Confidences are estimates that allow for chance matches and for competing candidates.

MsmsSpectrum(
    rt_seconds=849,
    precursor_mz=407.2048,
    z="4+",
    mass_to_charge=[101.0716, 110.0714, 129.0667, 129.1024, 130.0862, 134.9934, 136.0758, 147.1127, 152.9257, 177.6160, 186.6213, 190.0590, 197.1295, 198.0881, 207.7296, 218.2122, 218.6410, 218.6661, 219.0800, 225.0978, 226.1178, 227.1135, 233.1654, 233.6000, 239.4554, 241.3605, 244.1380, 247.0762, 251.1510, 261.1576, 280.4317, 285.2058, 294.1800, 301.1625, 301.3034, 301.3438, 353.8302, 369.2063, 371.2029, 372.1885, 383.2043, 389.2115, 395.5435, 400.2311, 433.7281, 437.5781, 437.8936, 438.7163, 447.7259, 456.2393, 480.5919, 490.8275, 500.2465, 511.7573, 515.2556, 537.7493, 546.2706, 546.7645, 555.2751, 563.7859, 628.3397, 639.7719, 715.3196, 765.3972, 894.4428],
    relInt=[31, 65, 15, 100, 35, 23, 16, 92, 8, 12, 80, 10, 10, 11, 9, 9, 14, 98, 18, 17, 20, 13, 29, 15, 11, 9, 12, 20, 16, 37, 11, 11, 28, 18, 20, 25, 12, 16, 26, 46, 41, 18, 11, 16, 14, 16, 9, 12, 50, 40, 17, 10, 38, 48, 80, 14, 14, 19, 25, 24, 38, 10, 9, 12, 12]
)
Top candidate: SRGVDLHEQSQQNK 99%
Modifications: none; Monoisotopic mass: 1624.7917 Da; Error: -1.0 ppm; Intensity explained: 55%; Backbone bonds with an ion: 12 of 13; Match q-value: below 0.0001; Taxon: Mus musculus; Measured neutral mass: 1624.790 Da
Peak identities:
- 129.1024: y1-H2O
- 147.1127: y1
- 515.2556: b5
- 110.0714: immonium H
- 447.7259: b8++
- 511.7573: b9++
- 372.1885: y3-NH3
- 383.2043: b7++
- 628.3397: b6
- 500.2465: y4-NH3
- 261.1576: y2
- 130.0862: y1-NH3
- 101.0716: immonium Q
- 371.2029: y3-H2O
- 555.2751: b10++
- 546.7645: b10-NH3++
- 389.2115: y3
- 301.1625: b3
- 251.1510: int LH
- 400.2311: b4
- 546.2706: b10-H2O++
- 227.1135: b2-NH3
- 765.3972: b7
- 244.1380: b2
- 894.4428: b8
- 438.7163: b8-H2O++

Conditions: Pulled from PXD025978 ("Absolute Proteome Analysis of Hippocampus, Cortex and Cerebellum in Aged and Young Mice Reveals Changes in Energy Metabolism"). Sample from Mus musculus. The digesting enzyme was trypsin. The spectra come from Q Exactive HF, and fragmentation was by HCD.